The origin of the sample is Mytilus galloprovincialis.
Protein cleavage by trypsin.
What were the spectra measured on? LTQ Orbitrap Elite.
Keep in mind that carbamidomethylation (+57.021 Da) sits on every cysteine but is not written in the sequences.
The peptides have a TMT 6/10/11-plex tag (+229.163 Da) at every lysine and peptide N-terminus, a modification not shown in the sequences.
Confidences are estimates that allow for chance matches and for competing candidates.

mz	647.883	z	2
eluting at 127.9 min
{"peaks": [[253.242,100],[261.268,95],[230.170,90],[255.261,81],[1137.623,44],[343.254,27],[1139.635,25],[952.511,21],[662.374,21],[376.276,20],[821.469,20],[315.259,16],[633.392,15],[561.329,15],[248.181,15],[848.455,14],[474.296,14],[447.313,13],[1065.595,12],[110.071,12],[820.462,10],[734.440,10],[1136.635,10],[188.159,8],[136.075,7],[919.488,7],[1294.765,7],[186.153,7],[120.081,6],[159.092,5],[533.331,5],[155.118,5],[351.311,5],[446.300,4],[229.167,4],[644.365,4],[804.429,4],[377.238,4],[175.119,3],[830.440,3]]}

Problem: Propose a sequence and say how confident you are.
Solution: LMSTWAK 99%

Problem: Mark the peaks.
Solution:
  159.092 imm W
  230.170 whole tag
  315.259 a(1)
  343.254 b(1)
  376.276 y(1)
  446.300 a(2)
  447.313 y(2)
  474.296 b(2)
  533.331 a(3)
  561.329 b(3)
  633.392 y(3)
  644.365 b(4)-18
  662.374 b(4)
  734.440 y(4)
  820.462 a(5)
  821.469 y(5)
  830.440 b(5)-18
  848.455 b(5)
  919.488 b(6)
  952.511 y(6)
  1294.765 p

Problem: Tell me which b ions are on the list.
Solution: b1, b2, b3, b4, b5 and b6.

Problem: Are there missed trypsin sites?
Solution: It has none.

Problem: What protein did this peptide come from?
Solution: Dynein heavy chain, axonemal (MGAL_10B063050, A0A8B6DPS1), residues 793 to 799.